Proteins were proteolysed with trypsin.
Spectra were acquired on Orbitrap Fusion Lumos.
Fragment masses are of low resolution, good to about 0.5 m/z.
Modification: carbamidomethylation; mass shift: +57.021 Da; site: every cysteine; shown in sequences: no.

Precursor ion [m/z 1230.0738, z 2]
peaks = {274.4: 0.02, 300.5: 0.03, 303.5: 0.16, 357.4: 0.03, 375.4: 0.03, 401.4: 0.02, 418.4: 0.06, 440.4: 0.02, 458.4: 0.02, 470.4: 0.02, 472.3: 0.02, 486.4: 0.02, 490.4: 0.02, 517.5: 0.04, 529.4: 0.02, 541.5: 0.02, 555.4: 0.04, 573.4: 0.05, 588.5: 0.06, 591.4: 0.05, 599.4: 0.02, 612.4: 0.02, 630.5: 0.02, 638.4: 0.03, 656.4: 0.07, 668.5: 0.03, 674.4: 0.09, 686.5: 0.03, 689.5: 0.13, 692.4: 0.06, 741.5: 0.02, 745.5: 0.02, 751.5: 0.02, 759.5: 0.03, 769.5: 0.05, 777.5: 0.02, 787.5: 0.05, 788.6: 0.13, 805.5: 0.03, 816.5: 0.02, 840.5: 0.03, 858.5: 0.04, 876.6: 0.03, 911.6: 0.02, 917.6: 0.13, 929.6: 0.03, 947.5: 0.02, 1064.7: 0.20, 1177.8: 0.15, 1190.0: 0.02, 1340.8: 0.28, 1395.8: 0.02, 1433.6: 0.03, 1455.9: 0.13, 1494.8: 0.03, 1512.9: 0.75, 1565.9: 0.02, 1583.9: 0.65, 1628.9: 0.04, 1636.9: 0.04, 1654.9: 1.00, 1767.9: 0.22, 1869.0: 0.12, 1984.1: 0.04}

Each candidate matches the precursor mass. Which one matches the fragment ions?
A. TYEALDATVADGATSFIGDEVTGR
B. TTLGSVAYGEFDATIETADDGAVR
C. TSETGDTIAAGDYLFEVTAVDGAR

TSETGDTIAAGDYLFEVTAVDGAR, candidate C. Series b and y, matched ions: 0 for A, 4 for B and 23 for C.

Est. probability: 90%
Labelled peaks: y(3) = 303.5, y(4) = 418.4, b(5)-H2O = 458.4, y(5) = 517.5, b(6)-H2O = 573.4, y(6) = 588.5, b(6) = 591.4, b(7)-H2O = 674.4, y(7) = 689.5, b(7) = 692.4, a(8) = 777.5, b(8)-H2O = 787.5, y(8) = 788.6, b(8) = 805.5, b(9)-H2O = 858.5, b(9) = 876.6, y(9) = 917.6, b(10)-H2O = 929.6, b(10) = 947.5, y(10) = 1064.7, y(11) = 1177.8, y(12) = 1340.8, b(14) = 1395.8, y(13) = 1455.9, y(14)-H2O = 1494.8, y(14) = 1512.9, y(15)-H2O = 1565.9, y(15) = 1583.9, y(16)-H2O = 1636.9, y(16) = 1654.9, y(17) = 1767.9, y(18) = 1869.0, y(19) = 1984.1